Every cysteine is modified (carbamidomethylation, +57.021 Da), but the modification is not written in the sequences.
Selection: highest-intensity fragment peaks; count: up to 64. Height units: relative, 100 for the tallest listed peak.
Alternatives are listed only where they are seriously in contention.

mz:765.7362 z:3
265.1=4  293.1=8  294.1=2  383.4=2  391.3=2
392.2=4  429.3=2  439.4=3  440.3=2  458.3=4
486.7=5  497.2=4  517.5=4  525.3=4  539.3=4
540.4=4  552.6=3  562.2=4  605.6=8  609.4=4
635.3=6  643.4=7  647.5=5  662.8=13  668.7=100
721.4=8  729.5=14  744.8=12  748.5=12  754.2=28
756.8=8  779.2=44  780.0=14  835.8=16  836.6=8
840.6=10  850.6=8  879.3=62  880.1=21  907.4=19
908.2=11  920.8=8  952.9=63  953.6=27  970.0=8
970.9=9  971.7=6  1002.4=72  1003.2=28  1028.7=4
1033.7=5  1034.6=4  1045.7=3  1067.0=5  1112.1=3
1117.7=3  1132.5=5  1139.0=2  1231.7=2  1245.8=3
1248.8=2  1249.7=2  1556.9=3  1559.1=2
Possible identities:
  YEVM[+15.9949]SIPTLIVFKDGQPVDK (0.99)
Modified residues: oxidation on M4; Explained intensity: 56%; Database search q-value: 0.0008; Precursor neutral mass: 2294.187 Da; Residues the ladder does not order: Y1-E2, P7-L9, F12-D14, G15-Q16, P17-K20
Annotation:
ion	m/z
y(4)	458.3
y(6) +GQ	643.4
y(9) +FKD	1033.7
y(9) 2+	517.5
y(10) +V	1132.5
y(11) +I	1245.8
y(14) +PTL	1556.9
y(14) 2+	779.2
y(15) 2+ +I	835.8
y(16) 2+ +S	879.3
y(17) 2+ +M[+15.9949]	952.9
y(18) 2+ +V	1002.4
y(18) 3+	668.7
b(2) +YE	293.1
b(3) +V	392.2
b(4) +M[+15.9949]	539.3
a(2)	265.1
y(18)-H2O 3+ or y(18)-NH3 3+	662.8
b(6)-H2O or y(13)-H2O 2+	721.4
y(9) 13C	1034.6

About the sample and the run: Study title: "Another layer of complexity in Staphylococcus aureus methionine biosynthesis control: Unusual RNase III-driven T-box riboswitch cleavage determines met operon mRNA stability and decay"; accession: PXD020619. Source species: Staphylococcus aureus subsp. aureus str. Newman. The sample: strain: Newman; material: cells; medium: chemically defined medium without methionine; treatment: methionine addition after methionine deprivation; dose: 10 mM methionine. The sample was digested using trypsin. Fragment masses are of low resolution, good to about 0.5 m/z.